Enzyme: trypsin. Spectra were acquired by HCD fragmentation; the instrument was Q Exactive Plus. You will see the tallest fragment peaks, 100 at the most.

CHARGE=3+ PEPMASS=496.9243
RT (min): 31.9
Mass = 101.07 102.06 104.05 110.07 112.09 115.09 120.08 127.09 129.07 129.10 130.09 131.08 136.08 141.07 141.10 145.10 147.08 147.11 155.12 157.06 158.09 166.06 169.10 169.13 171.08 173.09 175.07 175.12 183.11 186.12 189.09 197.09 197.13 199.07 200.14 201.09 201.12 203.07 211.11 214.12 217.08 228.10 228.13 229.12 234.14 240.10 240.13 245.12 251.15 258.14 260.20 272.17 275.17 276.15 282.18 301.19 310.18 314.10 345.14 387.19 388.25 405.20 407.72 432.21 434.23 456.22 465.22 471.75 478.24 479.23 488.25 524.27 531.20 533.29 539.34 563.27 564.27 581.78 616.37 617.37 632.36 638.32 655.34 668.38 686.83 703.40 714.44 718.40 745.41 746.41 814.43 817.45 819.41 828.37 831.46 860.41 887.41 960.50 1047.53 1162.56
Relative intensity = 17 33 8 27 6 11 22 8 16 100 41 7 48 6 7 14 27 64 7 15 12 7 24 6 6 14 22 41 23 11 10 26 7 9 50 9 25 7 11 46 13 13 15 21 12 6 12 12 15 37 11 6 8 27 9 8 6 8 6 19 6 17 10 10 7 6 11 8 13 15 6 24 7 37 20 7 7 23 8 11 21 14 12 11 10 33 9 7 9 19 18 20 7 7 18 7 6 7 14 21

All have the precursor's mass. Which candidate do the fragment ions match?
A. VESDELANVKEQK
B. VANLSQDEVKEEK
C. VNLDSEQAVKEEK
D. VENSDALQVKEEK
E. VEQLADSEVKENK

Candidate C. b and y ions that find a matching peak: 4 for A, 5 for B, 14 for C, 6 for D and 5 for E.

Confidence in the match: 0.99
Ion assignments: immonium Q (101.07), immonium E (102.06), y1-H2O (129.10), y1-NH3 (130.09), y1 (147.11), a2 (186.12), b2-NH3 (197.09), b2 (214.12), y2-H2O (258.14), y2 (276.15), b3-NH3 (310.18), int(SEQ) (345.14), y3-H2O (387.19), y3 (405.20), y7-NH3^2+ (407.72), y8-H2O^2+ (471.75), y9^2+ (524.27), y4 (533.29), y10^2+ (581.78), y5 (632.36), y11^2+ (638.32), y12-NH3^2+ (686.83), y6 (703.40), y7-NH3 (814.43), y7 (831.46), y8 (960.50), y9 (1047.53), y10 (1162.56)